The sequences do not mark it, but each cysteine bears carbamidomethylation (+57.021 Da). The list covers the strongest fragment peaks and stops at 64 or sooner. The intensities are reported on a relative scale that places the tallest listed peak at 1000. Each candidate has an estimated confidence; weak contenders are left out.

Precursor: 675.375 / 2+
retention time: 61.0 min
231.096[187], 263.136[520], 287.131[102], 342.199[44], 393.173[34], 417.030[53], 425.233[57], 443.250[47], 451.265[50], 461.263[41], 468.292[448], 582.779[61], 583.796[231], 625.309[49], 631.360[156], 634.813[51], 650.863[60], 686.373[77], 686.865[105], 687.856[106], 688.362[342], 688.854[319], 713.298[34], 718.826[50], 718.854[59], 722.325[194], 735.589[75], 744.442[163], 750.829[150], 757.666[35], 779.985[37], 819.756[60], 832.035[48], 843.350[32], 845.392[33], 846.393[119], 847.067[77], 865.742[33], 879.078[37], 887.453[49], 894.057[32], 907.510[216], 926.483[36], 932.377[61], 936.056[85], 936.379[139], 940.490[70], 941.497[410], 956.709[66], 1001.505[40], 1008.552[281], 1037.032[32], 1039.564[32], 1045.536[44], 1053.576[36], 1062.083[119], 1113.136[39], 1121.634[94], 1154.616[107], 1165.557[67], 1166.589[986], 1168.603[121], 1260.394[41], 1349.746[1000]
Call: EVLTYLYPPVR [0.99]
Theoretical neutral mass: 1348.7391 Da
Matched intensity: 30%
Bond coverage: 6 of 10
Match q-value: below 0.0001
Taxon: Cuniculiplasma divulgatum
Measured neutral mass: 1348.735 Da
Assignments: {"y4": 468.292, "y5": 631.360, "y6": 744.442, "y7": 907.510, "y8": 1008.552, "y9": 1121.634, "b3": 342.199, "b4": 443.250, "y4-17": 451.265, "b4-18": 425.233, "parent": 1349.746}

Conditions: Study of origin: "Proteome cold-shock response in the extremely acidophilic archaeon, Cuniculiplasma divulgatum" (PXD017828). The sample comes from Cuniculiplasma divulgatum. Conditions of this sample: strain: S5 (JCM 30642T); material: cells; medium: modified DSMZ medium 88. Protease for the digest: trypsin.